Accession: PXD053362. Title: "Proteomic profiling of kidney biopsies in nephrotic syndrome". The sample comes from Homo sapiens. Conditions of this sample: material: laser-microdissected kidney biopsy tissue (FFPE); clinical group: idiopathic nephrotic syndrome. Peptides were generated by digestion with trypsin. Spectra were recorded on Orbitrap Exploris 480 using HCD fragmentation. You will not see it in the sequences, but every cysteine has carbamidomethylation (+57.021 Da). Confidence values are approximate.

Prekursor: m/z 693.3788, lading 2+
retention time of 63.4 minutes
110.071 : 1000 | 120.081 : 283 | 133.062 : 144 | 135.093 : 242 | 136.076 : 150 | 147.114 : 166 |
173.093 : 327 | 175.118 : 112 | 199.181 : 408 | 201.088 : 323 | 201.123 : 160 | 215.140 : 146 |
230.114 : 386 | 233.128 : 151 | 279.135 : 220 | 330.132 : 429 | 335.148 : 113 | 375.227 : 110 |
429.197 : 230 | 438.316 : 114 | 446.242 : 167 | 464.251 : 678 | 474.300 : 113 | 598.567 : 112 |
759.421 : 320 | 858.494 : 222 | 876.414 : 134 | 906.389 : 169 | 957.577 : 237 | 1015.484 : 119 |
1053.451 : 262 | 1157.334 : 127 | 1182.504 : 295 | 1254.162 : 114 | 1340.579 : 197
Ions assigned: b3 = 330.132, a2 = 173.093, b2 = 201.088, y7 = 759.421, y9 = 957.577, b4 = 429.197, y8 = 858.494, y1 = 147.114, y4 = 474.300, y3 = 375.227
Sequence: AEEVVVGDLVEVK
Match confidence: confident, 99%
Also possible: n/a
Elemental formula: C61H104N14O22 | Precursor mass error: -1.4 ppm | Matched intensity: 29% | Cleavages seen: 8 of 12 | Neutral mass: 1384.743 Da | Peptide ends: one end was not made by the enzyme | Order not fixed by the main ion series: A1-E2, G7-L9, E11-V12